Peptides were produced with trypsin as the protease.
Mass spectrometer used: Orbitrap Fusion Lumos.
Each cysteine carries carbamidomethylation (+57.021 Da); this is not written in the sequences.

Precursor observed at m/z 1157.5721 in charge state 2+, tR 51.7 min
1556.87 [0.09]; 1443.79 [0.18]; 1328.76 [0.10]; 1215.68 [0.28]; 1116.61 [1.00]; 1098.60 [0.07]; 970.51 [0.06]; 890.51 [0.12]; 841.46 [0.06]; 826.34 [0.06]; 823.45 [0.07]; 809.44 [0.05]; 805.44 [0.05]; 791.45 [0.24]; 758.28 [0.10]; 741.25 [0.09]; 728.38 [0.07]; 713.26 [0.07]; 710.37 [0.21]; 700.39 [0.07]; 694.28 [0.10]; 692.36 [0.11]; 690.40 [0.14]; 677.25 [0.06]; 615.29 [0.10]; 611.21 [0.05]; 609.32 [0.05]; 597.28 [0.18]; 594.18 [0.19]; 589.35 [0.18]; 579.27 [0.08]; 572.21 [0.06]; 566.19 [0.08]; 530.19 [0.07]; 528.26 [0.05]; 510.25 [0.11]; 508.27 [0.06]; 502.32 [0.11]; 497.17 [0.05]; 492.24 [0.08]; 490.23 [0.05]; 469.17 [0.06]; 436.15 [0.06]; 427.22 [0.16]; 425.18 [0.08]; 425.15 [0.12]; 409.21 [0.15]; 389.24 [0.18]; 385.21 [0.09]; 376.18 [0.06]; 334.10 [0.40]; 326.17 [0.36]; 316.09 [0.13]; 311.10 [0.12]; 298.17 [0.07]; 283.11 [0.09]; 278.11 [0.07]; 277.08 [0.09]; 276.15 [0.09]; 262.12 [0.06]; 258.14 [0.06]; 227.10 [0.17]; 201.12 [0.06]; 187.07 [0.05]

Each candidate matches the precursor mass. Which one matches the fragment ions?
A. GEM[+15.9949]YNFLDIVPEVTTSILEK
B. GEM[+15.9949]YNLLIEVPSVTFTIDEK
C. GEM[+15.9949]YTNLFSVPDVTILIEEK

A

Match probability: 99%
Labelled peaks:
187.07	b2
201.12	int. VT
227.10	int. PE
258.14	y2-H2O
262.12	int. NF
276.15	y2
277.08	int. EM[+15.9949]
278.11	int. YN
283.11	int. M[+15.9949]Y-CO
311.10	int. M[+15.9949]Y
316.09	b3-H2O
326.17	int. VPE
334.10	b3
376.18	int. FLD
389.24	y3
425.15	int. M[+15.9949]YN
425.18	int. YNF
427.22	int. PEVT
469.17	a4
490.23	int. NFLD
497.17	b4
502.32	y4
528.26	int. PEVTT
572.21	int. M[+15.9949]YNF
589.35	y5
594.18	b5-NH3
611.21	b5
615.29	int. PEVTTS
690.40	y6
694.28	b6-CH4SO
741.25	b6-NH3
758.28	b6
791.45	y7
890.51	y8
1098.60	y10-H2O
1116.61	y10
1215.68	y11
1328.76	y12
1443.79	y13
1556.87	y14